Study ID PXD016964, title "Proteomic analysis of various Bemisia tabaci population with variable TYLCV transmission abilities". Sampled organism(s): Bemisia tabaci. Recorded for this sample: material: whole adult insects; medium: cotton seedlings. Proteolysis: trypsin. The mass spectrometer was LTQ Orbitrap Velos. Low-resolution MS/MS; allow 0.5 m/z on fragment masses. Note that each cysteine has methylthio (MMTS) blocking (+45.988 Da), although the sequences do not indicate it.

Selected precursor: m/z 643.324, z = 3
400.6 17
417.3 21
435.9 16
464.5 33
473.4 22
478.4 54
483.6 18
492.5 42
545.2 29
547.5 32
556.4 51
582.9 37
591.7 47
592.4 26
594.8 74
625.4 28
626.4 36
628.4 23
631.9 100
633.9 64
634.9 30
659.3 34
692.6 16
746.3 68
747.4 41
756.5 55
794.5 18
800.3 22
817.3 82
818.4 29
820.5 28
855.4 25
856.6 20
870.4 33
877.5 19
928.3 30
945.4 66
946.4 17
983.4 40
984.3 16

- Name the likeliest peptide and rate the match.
    KSPSLDQNIQASNQQNR: very strong, 99%

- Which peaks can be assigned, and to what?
  y(4) 545.2
y(5) 659.3
y(6) 746.3
y(7) 817.3
y(8) 945.4
y(8)++ 473.4
b(6) 628.4
b(8) 870.4
b(8)++ 435.9
b(9)++ 492.5
b(10)++ 556.4
b(11)++ 591.7
b(13)++ 692.6
b(15)++ 820.5
b(16)++ 877.5
y(7)-NH3 800.3
y(8)-NH3 928.3
b(14)++ or b(7) 756.5
y(6) isotope 747.4
y(7) isotope 818.4
y(8) isotope 946.4

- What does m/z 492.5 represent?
  The annotation at m/z 492.5 is b(9)++, which stands for the first 9 residues (KSPSLDQNI), charge 2+.